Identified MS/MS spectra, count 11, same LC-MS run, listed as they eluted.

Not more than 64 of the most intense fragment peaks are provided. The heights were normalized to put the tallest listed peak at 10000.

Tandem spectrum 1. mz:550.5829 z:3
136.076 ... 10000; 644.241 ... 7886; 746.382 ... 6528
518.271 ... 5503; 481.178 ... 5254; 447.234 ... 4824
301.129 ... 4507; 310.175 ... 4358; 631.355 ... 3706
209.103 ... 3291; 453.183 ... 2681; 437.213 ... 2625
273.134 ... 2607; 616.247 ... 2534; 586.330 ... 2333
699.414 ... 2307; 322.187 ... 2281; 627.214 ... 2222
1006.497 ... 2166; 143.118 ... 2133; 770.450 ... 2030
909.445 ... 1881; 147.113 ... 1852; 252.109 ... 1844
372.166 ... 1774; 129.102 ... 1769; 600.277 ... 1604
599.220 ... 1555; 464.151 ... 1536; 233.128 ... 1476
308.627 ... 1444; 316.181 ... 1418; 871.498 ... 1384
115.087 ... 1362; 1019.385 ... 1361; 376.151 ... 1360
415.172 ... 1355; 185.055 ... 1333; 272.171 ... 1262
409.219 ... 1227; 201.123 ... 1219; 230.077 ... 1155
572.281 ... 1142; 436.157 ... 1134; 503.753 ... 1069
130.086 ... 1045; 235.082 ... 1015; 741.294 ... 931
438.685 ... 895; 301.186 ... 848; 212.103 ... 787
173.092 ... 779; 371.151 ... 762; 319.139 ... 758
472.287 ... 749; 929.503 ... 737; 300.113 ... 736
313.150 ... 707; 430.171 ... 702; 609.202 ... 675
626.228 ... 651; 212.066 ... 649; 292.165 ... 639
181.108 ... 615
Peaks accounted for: 147.113: y1 +K | 310.175: y2 +Y | 447.234: y3 +H | 518.271: y4 +A | 631.355: y5 +L | 316.181: y5++ | 746.382: y6 +D | 909.445: y7 +Y | 1006.497: y8 +P | 503.753: y8++ | 230.077: b2 +DN | 481.178: b4 +NH | 644.241: b5 +Y | 741.294: b6 +P | 371.151: b6++ | 1019.385: b8 +YD | 129.102: y1-H2O | 130.086: y1-NH3 | 292.165: y2-H2O | 212.066: b2-H2O | 464.151: b4-NH3 | 626.228: b5-H2O | 627.214: b5-NH3 | 453.183: a4 | 616.247: a5 | 181.108: AH-CO internal | 209.103: AH internal | 252.109: NH internal | 273.134: HY-CO internal | 301.129: HY internal | 322.187: LAH internal | 372.166: AHY internal | 376.151: PYD internal | 415.172: NHY internal | 437.213: DLAH internal | 136.076: immonium Y
Proposed peptide: DNNHYPYDLAHYK
Est. probability: 99%
Alternatives: n/a
Modified residues: none
Molecular formula: C75H100N20O23
Bonds covered: 10 of 12
Stretches of unproven order: D1-N2, N3-H4

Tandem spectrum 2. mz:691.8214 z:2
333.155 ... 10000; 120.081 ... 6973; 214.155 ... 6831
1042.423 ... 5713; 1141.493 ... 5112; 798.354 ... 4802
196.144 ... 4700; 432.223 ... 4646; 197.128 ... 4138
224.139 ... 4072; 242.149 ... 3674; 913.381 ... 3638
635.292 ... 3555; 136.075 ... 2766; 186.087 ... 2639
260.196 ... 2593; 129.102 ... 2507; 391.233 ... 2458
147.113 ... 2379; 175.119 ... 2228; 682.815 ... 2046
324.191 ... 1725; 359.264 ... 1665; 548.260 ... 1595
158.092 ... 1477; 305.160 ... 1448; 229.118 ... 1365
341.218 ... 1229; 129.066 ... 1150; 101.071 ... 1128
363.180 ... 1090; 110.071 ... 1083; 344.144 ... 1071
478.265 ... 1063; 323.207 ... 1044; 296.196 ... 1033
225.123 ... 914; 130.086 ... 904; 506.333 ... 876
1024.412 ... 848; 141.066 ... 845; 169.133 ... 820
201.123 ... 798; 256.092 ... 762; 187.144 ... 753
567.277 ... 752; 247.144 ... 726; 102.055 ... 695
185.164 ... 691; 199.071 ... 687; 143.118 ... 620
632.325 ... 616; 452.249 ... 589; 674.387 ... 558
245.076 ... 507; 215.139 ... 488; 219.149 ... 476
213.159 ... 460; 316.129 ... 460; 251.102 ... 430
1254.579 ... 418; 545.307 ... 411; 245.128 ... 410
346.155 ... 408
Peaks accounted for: 175.119: y1 +R | 363.180: y3 +GM | 548.260: y5 +GQ | 635.292: y6 +S | 798.354: y7 +Y | 913.381: y8 +D | 1042.423: y9 +E | 1141.493: y10 +V | 1254.579: y11 +L | 242.149: b2 +QL | 341.218: b3 +V | 158.092: y1-NH3 | 346.155: y3-NH3 | 1024.412: y9-H2O | 224.139: b2-H2O | 225.123: b2-NH3 | 323.207: b3-H2O | 324.191: b3-NH3 | 452.249: b4-H2O | 567.277: b5-H2O | 101.071: a1 | 214.155: a2 | 682.815: precursor-H2O++ | 185.164: LV-CO internal | 186.087: GQ internal | 201.123: VE-CO internal | 213.159: LV internal | 229.118: VE internal | 245.076: ED internal | 251.102: YS internal | 344.144: VED internal | 102.055: immonium E | 136.075: immonium Y
Proposed peptide: QLVEDYSGQGMR
Est. probability: 99%
Alternatives: n/a
Modified residues: none
Molecular formula: C57H91N17O21S
Bonds covered: 9 of 11
Stretches of unproven order: G8-Q9, G10-M11

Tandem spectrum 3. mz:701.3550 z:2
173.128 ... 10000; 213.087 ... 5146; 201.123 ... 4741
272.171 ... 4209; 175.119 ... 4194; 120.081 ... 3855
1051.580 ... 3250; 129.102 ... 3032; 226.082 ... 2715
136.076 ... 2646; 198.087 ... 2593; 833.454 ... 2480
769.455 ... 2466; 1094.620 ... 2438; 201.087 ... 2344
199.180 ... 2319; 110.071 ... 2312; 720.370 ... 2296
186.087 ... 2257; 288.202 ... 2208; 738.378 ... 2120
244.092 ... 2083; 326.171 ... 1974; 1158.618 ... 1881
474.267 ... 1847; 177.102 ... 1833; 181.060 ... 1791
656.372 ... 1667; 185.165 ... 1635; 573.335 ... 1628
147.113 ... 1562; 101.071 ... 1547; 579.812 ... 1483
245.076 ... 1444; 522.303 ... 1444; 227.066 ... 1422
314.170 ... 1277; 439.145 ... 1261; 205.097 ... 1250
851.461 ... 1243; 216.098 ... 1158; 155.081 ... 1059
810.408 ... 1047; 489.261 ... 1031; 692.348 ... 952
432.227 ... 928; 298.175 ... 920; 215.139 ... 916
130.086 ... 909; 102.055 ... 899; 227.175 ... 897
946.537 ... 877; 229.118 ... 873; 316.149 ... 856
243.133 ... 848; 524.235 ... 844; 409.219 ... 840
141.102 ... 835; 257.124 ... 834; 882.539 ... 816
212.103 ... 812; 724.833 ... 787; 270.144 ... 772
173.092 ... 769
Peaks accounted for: 175.119: y1 +R | 288.202: y2 +I | 474.267: y4 +GE | 573.335: y5 +V | 720.370: y6 +M[Oxidation] | 833.454: y7 +I | 946.537: y8 +I | 1158.618: y10 +PD | 579.812: y10++ | 244.092: b2 +QD | 656.372: y6-CH4SO | 769.455: y7-CH4SO | 882.539: y8-CH4SO | 1094.620: y10-CH4SO | 226.082: b2-H2O | 227.066: b2-NH3 | 439.145: b4-NH3 | 101.071: a1 | 216.098: a2 | 692.348: precursor-H2O++ | 326.171: PDI internal | 102.055: immonium E
Proposed peptide: QDPDIIM[Oxidation]VGEIR
Est. probability: 99%
Alternatives: n/a
Modified residues: oxidation on M7
Molecular formula: C59H100N16O21S
Bonds covered: 8 of 11
Stretches of unproven order: Q1-D2, P3-D4, G9-E10

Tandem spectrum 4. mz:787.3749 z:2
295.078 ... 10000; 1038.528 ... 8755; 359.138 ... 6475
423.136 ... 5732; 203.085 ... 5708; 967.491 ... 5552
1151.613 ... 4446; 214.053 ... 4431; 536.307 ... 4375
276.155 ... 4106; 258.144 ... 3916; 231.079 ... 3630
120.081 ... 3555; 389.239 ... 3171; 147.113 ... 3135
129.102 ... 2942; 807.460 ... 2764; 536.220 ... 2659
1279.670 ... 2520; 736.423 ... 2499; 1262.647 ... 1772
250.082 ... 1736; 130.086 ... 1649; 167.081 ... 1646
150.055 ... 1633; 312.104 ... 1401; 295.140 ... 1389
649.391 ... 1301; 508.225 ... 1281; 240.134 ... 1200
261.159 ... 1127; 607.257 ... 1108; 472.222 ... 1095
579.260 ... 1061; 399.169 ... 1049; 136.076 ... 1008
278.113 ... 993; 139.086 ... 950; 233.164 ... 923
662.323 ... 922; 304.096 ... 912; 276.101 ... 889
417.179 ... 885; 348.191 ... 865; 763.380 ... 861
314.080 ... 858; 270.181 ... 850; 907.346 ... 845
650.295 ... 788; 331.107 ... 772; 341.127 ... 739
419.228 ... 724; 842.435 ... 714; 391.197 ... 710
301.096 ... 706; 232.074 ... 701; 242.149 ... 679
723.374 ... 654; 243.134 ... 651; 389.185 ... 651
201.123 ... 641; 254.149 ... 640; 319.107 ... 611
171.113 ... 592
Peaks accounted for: 147.113: y1 +K | 276.155: y2 +E | 389.239: y3 +I | 536.307: y4 +F | 649.391: y5 +L | 736.423: y6 +S | 807.460: y7 +A | 967.491: y8 +C[Carbamidomethyl] | 1038.528: y9 +A | 1151.613: y10 +L | 1279.670: y11 +Q | 295.078: b2 +M[Oxidation]M[Oxidation] | 423.136: b3 +Q | 536.220: b4 +L | 607.257: b5 +A | 129.102: y1-H2O | 130.086: y1-NH3 | 258.144: y2-H2O | 1262.647: y11-NH3 | 231.079: b2-CH4SO | 359.138: b3-CH4SO | 472.222: b4-CH4SO | 907.346: b8-H2O | 508.225: a4 | 579.260: a5 | 201.123: SL internal | 232.074: AC[Carbamidomethyl] internal | 233.164: LF-CO internal | 242.149: QL internal | 243.134: IE internal | 261.159: LF internal | 276.101: M[Oxidation]Q internal | 301.096: C[Carbamidomethyl]AS-H2O internal | 319.107: C[Carbamidomethyl]AS internal | 348.191: SLF internal | 389.185: M[Oxidation]QL internal | 419.228: ASLF internal | 120.081: immonium F
Proposed peptide: M[Oxidation]M[Oxidation]QLAC[Carbamidomethyl]ASLFIEK
Est. probability: 99%
Alternatives: n/a
Modified residues: oxidation on M1, oxidation on M2 and carbamidomethylation on C6
Molecular formula: C67H112N16O21S3
Bonds covered: 11 of 12
Stretches of unproven order: none

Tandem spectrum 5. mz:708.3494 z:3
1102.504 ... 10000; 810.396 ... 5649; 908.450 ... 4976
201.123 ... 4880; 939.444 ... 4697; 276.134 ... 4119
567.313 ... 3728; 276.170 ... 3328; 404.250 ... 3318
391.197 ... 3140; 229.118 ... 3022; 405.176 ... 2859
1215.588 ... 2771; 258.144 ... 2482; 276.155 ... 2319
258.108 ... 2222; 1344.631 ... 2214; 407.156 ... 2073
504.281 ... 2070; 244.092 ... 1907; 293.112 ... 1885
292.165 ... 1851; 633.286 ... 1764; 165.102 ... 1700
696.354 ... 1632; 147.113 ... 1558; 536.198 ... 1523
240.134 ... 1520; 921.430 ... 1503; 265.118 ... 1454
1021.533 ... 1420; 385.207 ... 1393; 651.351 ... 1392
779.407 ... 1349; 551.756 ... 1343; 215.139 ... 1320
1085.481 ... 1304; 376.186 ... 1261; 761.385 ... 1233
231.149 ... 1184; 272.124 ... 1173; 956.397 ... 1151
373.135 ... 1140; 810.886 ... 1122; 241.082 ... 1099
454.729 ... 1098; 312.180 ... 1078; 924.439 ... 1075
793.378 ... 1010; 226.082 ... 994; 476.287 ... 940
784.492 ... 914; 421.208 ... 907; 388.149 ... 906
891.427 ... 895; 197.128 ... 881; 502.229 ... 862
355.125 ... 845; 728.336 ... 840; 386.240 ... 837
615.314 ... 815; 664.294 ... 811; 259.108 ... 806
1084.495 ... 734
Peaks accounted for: 147.113: y1 +K | 276.155: y2 +E | 404.250: y3 +K | 567.313: y4 +Y | 696.354: y5 +E | 810.396: y6 +N | 939.444: y7 +E | 1102.504: y8 +Y | 551.756: y8++ | 1215.588: y9 +I | 1344.631: y10 +E | 276.170: b2 +FK | 391.197: b3 +D | 504.281: b4 +I | 651.351: b5 +F | 779.407: b6 +Q | 908.450: b7 +E | 454.729: b7++ | 1021.533: b8 +I | 924.439: b14++ | 258.144: y2-H2O | 386.240: y3-H2O | 793.378: y6-NH3 | 921.430: y7-H2O | 1084.495: y8-H2O | 1085.481: y8-NH3 | 728.336: y11-NH3++ | 891.427: b7-NH3 | 476.287: a4 | 201.123: DI-CO internal | 226.082: EN-H2O internal | 229.118: DI internal | 244.092: EN internal | 258.108: QE internal | 265.118: YE-CO internal | 276.134: FQ internal | 292.165: YK internal | 293.112: YE internal | 355.125: ENE-H2O internal | 373.135: ENE internal | 376.186: DIF internal | 405.176: FQE internal | 407.156: YEN internal | 421.208: EYK internal | 536.198: YENE internal
Proposed peptide: FKDIFQEIYENEYKEK
Est. probability: 99%
Alternatives: n/a
Modified residues: none
Molecular formula: C99H143N21O31
Bonds covered: 14 of 15
Stretches of unproven order: F1-K2

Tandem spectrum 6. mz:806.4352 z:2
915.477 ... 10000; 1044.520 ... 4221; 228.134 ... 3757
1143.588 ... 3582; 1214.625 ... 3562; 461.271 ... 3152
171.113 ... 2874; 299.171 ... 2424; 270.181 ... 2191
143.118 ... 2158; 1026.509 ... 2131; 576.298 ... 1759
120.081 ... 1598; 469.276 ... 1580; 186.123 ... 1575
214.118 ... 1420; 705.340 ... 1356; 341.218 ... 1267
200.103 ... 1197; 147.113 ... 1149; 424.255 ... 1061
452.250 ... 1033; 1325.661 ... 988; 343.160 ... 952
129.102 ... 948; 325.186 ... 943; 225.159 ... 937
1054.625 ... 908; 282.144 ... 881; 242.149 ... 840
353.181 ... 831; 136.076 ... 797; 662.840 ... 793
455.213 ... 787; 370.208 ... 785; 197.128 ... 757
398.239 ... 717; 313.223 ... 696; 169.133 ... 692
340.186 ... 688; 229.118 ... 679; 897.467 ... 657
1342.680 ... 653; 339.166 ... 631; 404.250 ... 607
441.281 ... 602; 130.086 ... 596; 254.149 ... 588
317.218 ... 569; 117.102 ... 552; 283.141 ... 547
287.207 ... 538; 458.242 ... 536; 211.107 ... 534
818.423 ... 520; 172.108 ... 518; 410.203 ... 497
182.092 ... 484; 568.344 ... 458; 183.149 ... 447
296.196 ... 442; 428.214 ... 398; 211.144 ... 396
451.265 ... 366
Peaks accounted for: 147.113: y1 +K | 317.218: y3 +GL | 404.250: y4 +S | 461.271: y5 +G | 576.298: y6 +D | 705.340: y7 +E | 818.423: y8 +L | 915.477: y9 +P | 458.242: y9++ | 1044.520: y10 +E | 1143.588: y11 +V | 1214.625: y12 +A | 1342.680: y13 +Q | 171.113: b2 +GL | 270.181: b3 +V | 398.239: b4 +Q | 469.276: b5 +A | 568.344: b6 +V | 129.102: y1-H2O | 130.086: y1-NH3 | 897.467: y9-H2O | 1026.509: y10-H2O | 1325.661: y13-NH3 | 662.840: y13-H2O++ | 451.265: b5-H2O | 452.250: b5-NH3 | 143.118: a2 | 441.281: a5 | 172.108: QA-CO internal | 183.149: PL-CO internal | 200.103: QA internal | 211.107: VE-H2O internal | 211.144: PL internal | 228.134: VQ internal | 229.118: VE internal | 299.171: VQA internal | 340.186: EPL internal | 341.218: LVQ internal | 428.214: QAVE internal | 455.213: PLED internal
Proposed peptide: GLVQAVEPLEDGSGLK
Est. probability: 99%
Alternatives: n/a
Modified residues: none
Molecular formula: C70H118N18O25
Bonds covered: 13 of 15
Stretches of unproven order: G1-L2, G14-L15

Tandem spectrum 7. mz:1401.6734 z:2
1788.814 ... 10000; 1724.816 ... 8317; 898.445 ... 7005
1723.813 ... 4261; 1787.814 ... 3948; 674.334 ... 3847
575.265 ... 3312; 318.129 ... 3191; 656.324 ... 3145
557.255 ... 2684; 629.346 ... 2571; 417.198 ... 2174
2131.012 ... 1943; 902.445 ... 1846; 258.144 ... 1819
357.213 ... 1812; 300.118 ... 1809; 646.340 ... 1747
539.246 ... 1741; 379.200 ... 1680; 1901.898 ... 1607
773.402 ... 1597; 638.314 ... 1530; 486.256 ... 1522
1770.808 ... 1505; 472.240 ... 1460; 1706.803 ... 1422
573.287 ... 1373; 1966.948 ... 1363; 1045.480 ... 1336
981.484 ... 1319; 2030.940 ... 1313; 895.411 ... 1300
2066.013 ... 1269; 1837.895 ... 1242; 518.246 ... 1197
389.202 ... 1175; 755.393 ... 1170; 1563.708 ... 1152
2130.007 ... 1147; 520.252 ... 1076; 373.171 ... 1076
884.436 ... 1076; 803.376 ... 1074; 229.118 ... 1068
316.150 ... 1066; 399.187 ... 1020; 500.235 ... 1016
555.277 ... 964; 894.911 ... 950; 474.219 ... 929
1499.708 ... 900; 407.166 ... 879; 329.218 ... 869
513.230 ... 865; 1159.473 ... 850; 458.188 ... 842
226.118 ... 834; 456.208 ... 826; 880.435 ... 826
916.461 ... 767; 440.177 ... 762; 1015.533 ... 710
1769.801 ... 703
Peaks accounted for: 379.200: y3 +TMK | 629.346: y5 +HI | 898.445: y8 +PGD | 1045.480: y9 +M[Oxidation] | 1787.814: y16 | 318.129: b3 +TTD | 417.198: b4 +V | 518.246: b5 +T | 575.265: b6 +G | 674.334: b7 +V | 773.402: b8 +V | 902.445: b9 +E | 1015.533: b10 +L | 880.435: y8-H2O | 981.484: y9-CH4SO | 1723.813: y16-CH4SO | 1769.801: y16-H2O | 300.118: b3-H2O | 399.187: b4-H2O | 500.235: b5-H2O | 557.255: b6-H2O | 656.324: b7-H2O | 755.393: b8-H2O | 884.436: b9-H2O | 389.202: a4 | 646.340: a7 | 226.118: PQ internal | 229.118: VE internal | 258.144: VTG internal | 316.150: TDV internal | 357.213: VTGV internal | 373.171: DVTG internal | 407.166: PGDH internal | 513.230: PQGTE internal | 520.252: PGDHI internal | 1724.816: y16-CH4SO M+1
Proposed peptide: TTDVTGVVELPQGTEMVM[Oxidation]PGDHITMK
Est. probability: 85%
Alternatives: n/a
Modified residues: oxidation on M18
Molecular formula: C118H196N30O42S3
Bonds covered: 12 of 25
Stretches of unproven order: T1-D3, P11-V17, P19-D21, H22-I23, T24-K26

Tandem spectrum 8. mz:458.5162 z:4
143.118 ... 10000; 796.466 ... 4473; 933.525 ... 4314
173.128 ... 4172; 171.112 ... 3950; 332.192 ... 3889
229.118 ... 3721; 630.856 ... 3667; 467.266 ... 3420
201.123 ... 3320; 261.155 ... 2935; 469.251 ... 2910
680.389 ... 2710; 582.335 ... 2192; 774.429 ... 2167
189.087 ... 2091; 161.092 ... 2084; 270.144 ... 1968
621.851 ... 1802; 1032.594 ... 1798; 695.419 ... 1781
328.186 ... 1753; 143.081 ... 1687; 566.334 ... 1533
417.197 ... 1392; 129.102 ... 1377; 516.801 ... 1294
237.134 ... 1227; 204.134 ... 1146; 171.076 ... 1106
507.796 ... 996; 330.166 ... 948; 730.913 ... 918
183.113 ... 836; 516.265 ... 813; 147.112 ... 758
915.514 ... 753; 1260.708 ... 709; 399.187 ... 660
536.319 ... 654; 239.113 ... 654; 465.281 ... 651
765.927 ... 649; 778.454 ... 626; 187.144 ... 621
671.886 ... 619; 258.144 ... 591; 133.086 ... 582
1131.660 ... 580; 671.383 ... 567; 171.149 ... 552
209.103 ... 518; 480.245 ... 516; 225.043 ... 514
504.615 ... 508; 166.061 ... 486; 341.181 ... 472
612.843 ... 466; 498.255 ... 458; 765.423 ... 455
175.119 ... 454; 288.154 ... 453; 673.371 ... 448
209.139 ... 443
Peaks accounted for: 147.112: y1 +K | 204.134: y2 +G | 261.155: y3 +G | 332.192: y4 +A | 469.251: y5 +H | 582.335: y6 +L | 695.419: y7 +I | 796.466: y8 +T | 933.525: y9 +H | 467.266: y9++ | 1032.594: y10 +V | 516.801: y10++ | 1131.660: y11 +V | 566.334: y11++ | 1260.708: y12 +E | 630.856: y12++ | 680.389: y13++ +V | 730.913: y14++ +T | 774.429: y15++ +S | 171.112: b2 +LG | 129.102: y1-H2O | 778.454: y8-H2O | 915.514: y9-H2O | 507.796: y10-H2O++ | 621.851: y12-H2O++ | 671.383: y13-H2O++ | 765.423: y15-H2O++ | 143.118: a2 | 161.092: ST-CO internal | 171.076: ST-H2O internal | 173.128: IS-CO internal | 183.113: IS-H2O internal | 189.087: ST internal | 201.123: IS internal | 209.103: HA internal | 209.139: VH-CO internal | 229.118: VE internal | 237.134: VH internal | 239.113: HT internal | 258.144: GIS internal | 270.144: STV-H2O internal | 288.154: STV internal | 328.186: VEV internal | 330.166: TVE internal | 417.197: STVE internal | 465.281: HTIL internal | 671.886: y13-H2O++ M+1 | 765.927: y15-H2O++ M+1
Proposed peptide: LGISTVEVVHTILHAGGK
Est. probability: 99%
Alternatives: n/a
Modified residues: none
Molecular formula: C82H139N23O24
Bonds covered: 16 of 17
Stretches of unproven order: L1-G2

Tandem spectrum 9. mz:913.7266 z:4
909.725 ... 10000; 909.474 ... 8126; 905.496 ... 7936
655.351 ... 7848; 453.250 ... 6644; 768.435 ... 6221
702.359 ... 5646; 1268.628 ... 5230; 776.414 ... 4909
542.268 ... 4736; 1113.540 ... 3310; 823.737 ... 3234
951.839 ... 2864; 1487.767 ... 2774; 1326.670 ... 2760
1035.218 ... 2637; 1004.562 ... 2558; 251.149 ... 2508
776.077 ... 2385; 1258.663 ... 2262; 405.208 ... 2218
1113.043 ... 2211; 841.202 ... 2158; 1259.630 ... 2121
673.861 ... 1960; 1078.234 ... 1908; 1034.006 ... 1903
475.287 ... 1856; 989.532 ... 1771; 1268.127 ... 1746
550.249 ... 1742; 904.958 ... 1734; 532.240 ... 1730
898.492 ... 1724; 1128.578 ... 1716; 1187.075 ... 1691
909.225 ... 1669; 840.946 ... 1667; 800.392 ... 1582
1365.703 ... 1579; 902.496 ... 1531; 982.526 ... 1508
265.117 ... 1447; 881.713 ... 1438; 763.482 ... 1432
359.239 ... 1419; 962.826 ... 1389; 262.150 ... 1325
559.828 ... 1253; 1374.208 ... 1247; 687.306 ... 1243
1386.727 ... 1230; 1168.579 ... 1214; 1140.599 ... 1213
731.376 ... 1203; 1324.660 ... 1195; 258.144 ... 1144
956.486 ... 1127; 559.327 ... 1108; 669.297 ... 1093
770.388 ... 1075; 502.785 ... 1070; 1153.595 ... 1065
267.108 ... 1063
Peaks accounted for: 405.208: y3 +TER | 542.268: y4 +H | 655.351: y5 +L | 768.435: y6 +L | 905.496: y7 +H | 453.250: y7++ | 1004.562: y8 +V | 502.785: y8++ | 559.327: y9++ +L | 673.861: y12++ +GGD | 731.376: y13++ +D | 776.077: y21+++ | 550.249: b4 | 687.306: b5 +H | 800.392: b6 +L | 1326.670: b11 | 1153.595: b20++ | 1268.127: b23++ +GGD | 1324.660: b24++ +L | 1374.208: b25++ +V | 532.240: b4-H2O | 669.297: b5-H2O | 265.117: a2 | 909.225: precursor-H2O++++ | 909.474: precursor-NH3++++ | 251.149: HL internal | 258.144: KE internal | 267.108: EH internal | 559.828: y9++ M+1 | 776.414: y21+++ M+1 | 909.725: precursor-NH3++++ M+1
Proposed peptide: EYKEHLNLALDGRPNIVIDDGGDLVHLLHTER
Est. probability: 90%
Alternatives: n/a
Modified residues: none
Molecular formula: C160H255N47O51
Bonds covered: 13 of 31
Stretches of unproven order: E1-E4, N7-D11, G12-D19, G21-D23, T30-R32
Likely co-fragmented peptide: AGVITQDQLENALSIQK, 2+, precursor 914.50. Ions: 475.287: y4 | 902.496: y8 | 1258.663: y11 | 1386.727: y12 | 1487.767: y13

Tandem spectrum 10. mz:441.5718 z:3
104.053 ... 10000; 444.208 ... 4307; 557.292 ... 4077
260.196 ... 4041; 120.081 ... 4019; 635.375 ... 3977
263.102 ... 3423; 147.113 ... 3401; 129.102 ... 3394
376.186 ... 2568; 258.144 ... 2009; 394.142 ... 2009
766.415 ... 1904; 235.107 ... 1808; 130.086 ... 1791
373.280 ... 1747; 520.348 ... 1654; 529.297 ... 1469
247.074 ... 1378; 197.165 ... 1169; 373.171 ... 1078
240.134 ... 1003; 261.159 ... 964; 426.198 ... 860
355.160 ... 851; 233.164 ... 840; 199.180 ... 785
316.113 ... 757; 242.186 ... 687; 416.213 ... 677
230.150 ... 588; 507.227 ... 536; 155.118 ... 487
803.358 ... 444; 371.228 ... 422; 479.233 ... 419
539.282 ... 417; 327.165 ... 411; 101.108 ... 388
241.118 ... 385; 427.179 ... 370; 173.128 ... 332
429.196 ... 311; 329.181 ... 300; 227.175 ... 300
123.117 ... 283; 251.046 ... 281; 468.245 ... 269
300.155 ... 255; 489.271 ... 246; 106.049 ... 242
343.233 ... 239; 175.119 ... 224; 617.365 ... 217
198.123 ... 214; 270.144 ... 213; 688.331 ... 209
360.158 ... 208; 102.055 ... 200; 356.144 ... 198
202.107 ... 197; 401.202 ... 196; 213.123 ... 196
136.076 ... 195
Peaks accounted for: 147.113: y1 +K | 260.196: y2 +L | 373.280: y3 +L | 520.348: y4 +F | 635.375: y5 +D | 766.415: y6 +M | 258.144: b2 +KE | 373.171: b3 +D | 444.208: b4 +A | 557.292: b5 +L | 688.331: b6 +M | 803.358: b7 +D | 129.102: y1-H2O | 130.086: y1-NH3 | 242.186: y2-H2O | 617.365: y5-H2O | 240.134: b2-H2O | 241.118: b2-NH3 | 355.160: b3-H2O | 356.144: b3-NH3 | 426.198: b4-H2O | 427.179: b4-NH3 | 539.282: b5-H2O | 270.144: b5-H2O++ | 101.108: a1 | 230.150: a2 | 416.213: a4 | 529.297: a5 | 199.180: LL-CO internal | 227.175: LL internal | 233.164: FL-CO internal | 235.107: DF-CO internal | 247.074: MD internal | 261.159: FL internal | 263.102: DF internal | 300.155: DAL internal | 316.113: EDA internal | 360.158: LMD internal | 376.186: DFL internal | 394.142: MDF internal | 429.196: EDAL internal | 489.271: DFLL internal | 507.227: LMDF internal | 102.055: immonium E | 104.053: immonium M | 120.081: immonium F
Proposed peptide: KEDALMDFLLK
Est. probability: 99%
Alternatives: n/a
Modified residues: none
Molecular formula: C60H99N13O18S
Bonds covered: 9 of 10
Stretches of unproven order: K1-E2

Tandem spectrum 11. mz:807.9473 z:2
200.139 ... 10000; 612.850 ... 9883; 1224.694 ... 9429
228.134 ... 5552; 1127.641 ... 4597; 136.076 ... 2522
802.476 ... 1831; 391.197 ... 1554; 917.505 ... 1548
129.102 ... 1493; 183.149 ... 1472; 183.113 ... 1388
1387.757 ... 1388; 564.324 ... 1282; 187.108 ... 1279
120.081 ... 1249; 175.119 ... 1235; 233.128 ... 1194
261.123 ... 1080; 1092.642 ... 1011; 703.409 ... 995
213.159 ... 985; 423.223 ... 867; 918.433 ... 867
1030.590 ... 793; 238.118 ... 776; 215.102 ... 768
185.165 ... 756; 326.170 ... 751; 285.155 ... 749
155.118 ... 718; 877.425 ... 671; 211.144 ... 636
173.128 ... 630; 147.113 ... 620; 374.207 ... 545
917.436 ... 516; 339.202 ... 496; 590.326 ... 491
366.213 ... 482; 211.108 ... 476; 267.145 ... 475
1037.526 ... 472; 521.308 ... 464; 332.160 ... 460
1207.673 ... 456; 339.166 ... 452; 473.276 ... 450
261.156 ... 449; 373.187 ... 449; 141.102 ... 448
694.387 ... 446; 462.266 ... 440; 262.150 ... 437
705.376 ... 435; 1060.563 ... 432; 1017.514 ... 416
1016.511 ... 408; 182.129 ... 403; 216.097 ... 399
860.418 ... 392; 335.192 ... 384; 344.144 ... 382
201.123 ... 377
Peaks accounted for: 175.119: y1 +R | 262.150: y2 +S | 462.266: y4 +SL | 590.326: y5 +Q | 703.409: y6 +L | 802.476: y7 +V | 917.505: y8 +D | 1030.590: y9 +I | 1127.641: y10 +P | 564.324: y10++ | 1224.694: y11 +P | 612.850: y11++ | 1387.757: y12 +Y | 694.387: y12++ | 228.134: b2 +NI | 391.197: b3 +Y | 1207.673: y11-NH3 | 211.108: b2-NH3 | 373.187: b3-H2O | 200.139: a2 | 173.128: SL-CO internal | 183.113: SL-H2O internal | 183.149: PI-CO internal | 185.165: VL-CO internal | 187.108: DV-CO internal | 201.123: SL internal | 211.144: PI internal | 213.159: VL internal | 215.102: DV internal | 216.097: QS internal | 233.128: YP-CO internal | 261.123: YP internal | 326.170: PID internal | 374.207: IYP internal | 423.223: PPID internal | 136.076: immonium Y
Proposed peptide: NIYPPIDVLQSLSR
Est. probability: 99%
Alternatives: n/a
Modified residues: none
Molecular formula: C73H119N19O22
Bonds covered: 11 of 13
Stretches of unproven order: N1-I2, S11-L12
Likely co-fragmented peptide: QVGAFLADFPGTVVVGGGDTANAVR, 3+, precursor 806.75. Ions: 285.155: b3 | 860.418: y9 | 917.436: y10 | 1016.511: y11

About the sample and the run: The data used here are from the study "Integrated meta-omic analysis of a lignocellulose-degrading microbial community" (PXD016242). Conditions of this sample: organism: SEM1b microbial consortium (Ruminiclostridium thermocellum, Coprothermobacter proteolyticus, Methanothermobacter thermautotrophicus and others); material: cells from culture; medium: spruce cellulose medium; time: 13 h. The digest was prepared with trypsin. Fragmentation: HCD; instrument: Q Exactive.